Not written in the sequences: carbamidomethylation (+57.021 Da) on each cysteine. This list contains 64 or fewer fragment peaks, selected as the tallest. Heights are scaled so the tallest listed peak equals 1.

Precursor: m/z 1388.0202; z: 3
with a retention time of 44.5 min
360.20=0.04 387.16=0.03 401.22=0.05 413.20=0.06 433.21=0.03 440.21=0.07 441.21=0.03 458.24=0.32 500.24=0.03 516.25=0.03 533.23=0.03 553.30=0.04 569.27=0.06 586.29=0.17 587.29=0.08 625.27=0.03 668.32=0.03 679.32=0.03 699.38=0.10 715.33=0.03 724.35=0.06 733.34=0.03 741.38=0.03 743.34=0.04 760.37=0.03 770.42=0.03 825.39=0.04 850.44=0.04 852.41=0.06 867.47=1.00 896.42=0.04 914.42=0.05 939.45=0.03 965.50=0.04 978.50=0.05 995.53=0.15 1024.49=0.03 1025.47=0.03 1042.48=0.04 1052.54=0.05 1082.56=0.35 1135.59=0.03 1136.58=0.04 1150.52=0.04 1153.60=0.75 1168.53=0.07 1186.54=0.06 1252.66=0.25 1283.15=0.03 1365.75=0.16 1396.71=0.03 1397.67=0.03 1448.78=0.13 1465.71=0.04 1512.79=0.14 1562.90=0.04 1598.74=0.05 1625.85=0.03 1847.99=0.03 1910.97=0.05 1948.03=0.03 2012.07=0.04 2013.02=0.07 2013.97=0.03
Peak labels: int. M[+15.9949]LV = 360.20; int. TGNN = 387.16; y3 = 401.22; int. PLSD = 413.20; b4-H2O = 433.21; int. PDVQ = 440.21; y4-NH3 = 441.21; y4 = 458.24; int. PDVQI = 553.30; y5-NH3 = 569.27; y5 = 586.29; y6 = 699.38; b6 = 715.33; y7 = 770.42; b8-H2O = 825.39; y8-NH3 = 850.44; y8 = 867.47; b9-H2O = 896.42; b9 = 914.42; y9-NH3 = 978.50; y9 = 995.53; b10-H2O = 1024.49; b10 = 1042.48; y10 = 1082.56; y11-H2O = 1135.59; y11-NH3 = 1136.58; y11 = 1153.60; b12-H2O = 1168.53; b12 = 1186.54; y12 = 1252.66; y13 = 1365.75; y14-CH4SO = 1448.78; b15-H2O = 1465.71; y14 = 1512.79; b16 = 1598.74; y15 = 1625.85; y18 = 1910.97; y19-CH4SO = 1948.03
Best hit: YSLSYTAGAQGSPLSDPDVQITGNNIM[+15.9949]LVASQPALQGPER (fairly high, 90%)
Modified residues: oxidation on M27 | Elemental formula: C179H285N49O63S | Calculated monoisotopic mass: 4161.0325 Da | Mass error: +1.5 ppm | Intensity explained: 83% | Cleavages seen: 19 of 39 | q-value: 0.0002 | Observed mass: 4161.039 Da | Residues the ladder does not order: Y1-T6, A7-A9, G11-S12, P13-D16, P17-T22, G23-N25, P38-R40

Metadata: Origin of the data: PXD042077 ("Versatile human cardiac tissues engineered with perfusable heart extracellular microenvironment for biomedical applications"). The biological material was derived from Sus scrofa domesticus. Experimental condition: material: decellularized heart extracellular matrix hydrogel. Proteins were digested with trypsin. Fragmentation was carried out by HCD, with Q Exactive HF as the instrument.